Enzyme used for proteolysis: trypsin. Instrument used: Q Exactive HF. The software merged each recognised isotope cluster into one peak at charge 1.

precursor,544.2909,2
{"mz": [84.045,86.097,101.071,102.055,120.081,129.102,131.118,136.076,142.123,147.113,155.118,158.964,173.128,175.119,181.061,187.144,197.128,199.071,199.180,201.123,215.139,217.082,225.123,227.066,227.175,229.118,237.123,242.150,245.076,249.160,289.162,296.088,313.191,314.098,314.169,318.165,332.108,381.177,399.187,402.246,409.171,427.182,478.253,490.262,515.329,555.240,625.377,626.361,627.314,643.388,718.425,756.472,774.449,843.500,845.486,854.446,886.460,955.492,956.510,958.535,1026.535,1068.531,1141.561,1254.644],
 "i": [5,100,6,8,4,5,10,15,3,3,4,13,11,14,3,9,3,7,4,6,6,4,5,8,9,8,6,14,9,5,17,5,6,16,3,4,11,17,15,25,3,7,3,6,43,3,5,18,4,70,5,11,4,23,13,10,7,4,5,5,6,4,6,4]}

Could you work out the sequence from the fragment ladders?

The precursor's neutral mass is 1086.567 Da, given m/z 544.2909 and charge 2+.

Reading the y ions from the C-terminus, with water plus a proton (19.018) as the start:
y1 175.119: +156.101 = R
y2 289.162: +114.043 = N
y3 402.246: +113.084 = L/I
y4 515.329: +113.083 = L/I
y5 643.388: +128.059 = Q
y6 756.472: +113.084 = L/I
y7 843.500: +87.028 = S
y8 958.535: +115.035 = D
Going from the last y ion to the whole peptide (MH+): 129.04 = E

We read the b series from the N-terminus, starting from a proton (1.007):
b2 245.076: +244.069 = a mass that would fit D + E, or M(+15.99) + P
b3 332.108: +87.032 = S

Matched peptide: EDSIQLLNR. Calculated mass: 1086.567 Da. The masses do not tell L from I, so that choice is not read from the ladders.

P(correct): 99%
What each peak is: y1 at 175.119, y2 at 289.162, y3 at 402.246, y4 at 515.329, y5 at 643.388, y6 at 756.472, y7 at 843.500, y8 at 958.535, b2 at 245.076, b3 at 332.108, y5-17 at 626.361, b2-18 at 227.066, b3-18 at 314.098, b4-18 at 427.182, b5-18 at 555.240, a1 at 102.055, a2 at 217.082, SI-28 internal at 173.128, LL-28 internal at 199.180, SI internal at 201.123, LL internal at 227.175, IQ internal at 242.150, imm. E-18 at 84.045, imm. L/I at 86.097, imm. Q at 101.071